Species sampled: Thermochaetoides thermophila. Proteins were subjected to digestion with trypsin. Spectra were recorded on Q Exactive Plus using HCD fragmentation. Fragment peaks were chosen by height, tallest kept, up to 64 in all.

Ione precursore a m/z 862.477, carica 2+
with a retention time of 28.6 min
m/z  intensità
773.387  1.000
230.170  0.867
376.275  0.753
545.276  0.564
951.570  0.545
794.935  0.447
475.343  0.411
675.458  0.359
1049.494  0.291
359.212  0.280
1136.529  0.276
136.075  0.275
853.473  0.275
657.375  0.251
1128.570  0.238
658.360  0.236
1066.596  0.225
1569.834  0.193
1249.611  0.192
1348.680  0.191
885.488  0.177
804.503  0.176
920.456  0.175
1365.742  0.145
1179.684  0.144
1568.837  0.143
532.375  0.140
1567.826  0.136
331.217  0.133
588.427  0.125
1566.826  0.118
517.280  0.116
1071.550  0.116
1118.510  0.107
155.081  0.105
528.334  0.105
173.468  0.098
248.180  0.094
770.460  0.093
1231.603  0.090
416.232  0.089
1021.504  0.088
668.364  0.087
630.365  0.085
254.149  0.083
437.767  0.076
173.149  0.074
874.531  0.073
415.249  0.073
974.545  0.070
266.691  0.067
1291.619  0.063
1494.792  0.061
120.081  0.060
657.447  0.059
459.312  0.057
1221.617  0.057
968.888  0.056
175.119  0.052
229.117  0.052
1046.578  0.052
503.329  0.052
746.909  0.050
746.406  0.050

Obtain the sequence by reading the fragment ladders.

Precursor record: m/z 862.477 | charge 2+ | neutral mass 1722.939 Da.

In the y series, reading runs from the C-terminus and begins at water plus a proton (19.018):
y1 376.275: +357.257 = K(+229.16)
y2 475.343: +99.068 = V
y3 588.427: +113.084 = L/I
y4 675.458: +87.031 = S
y5 804.503: +129.045 = E
y6 951.570: +147.067 = F
y7 1066.596: +115.026 = D
y8 1179.684: +113.088 = L/I
y10 1365.742: +186.058 = tentatively A + D, or E + G, order unknown
Gap from the last y ion to MH+: 358.20 = E with the terminal +229.16

Series: b; read from: N-terminus; start: a proton (1.007):
b1 359.212: +358.205 = E with the terminal +229.16
b2 416.232: +57.020 = G
b3 545.276: +129.044 = E
b4 658.360: +113.084 = L/I
b5 773.387: +115.027 = D
b6 920.456: +147.069 = F
b7 1049.494: +129.038 = E
b8 1136.529: +87.035 = S
b9 1249.611: +113.082 = L/I
b10 1348.680: +99.069 = V
Whole peptide (MH+, less water) minus the last b ion: 357.26 = K(+229.16)

[TMT6plex]-EGEIDFESIVK[TMT6plex], calculated mass 1722.945 Da, is the peptide that was matched. Note that the steps do not separate L from I.

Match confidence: near certain
Peak labels: 120.081 is immonium F; 229.117 is int. ID; 230.170 is whole tag; 331.217 is a(1); 359.212 is b(1); 376.275 is y(1); 416.232 is b(2); 475.343 is y(2); 517.280 is a(3); 545.276 is b(3); 588.427 is y(3); 630.365 is a(4); 657.447 is y(4)-H2O; 658.360 is b(4); 675.458 is y(4); 773.387 is b(5); 804.503 is y(5); 853.473 is precursor-H2O²⁺; 920.456 is b(6); 951.570 is y(6); 1021.504 is a(7); 1049.494 is b(7); 1066.596 is y(7); 1118.510 is b(8)-H2O; 1136.529 is b(8); 1179.684 is y(8); 1221.617 is a(9); 1231.603 is b(9)-H2O; 1249.611 is b(9); 1348.680 is b(10); 1365.742 is y(10)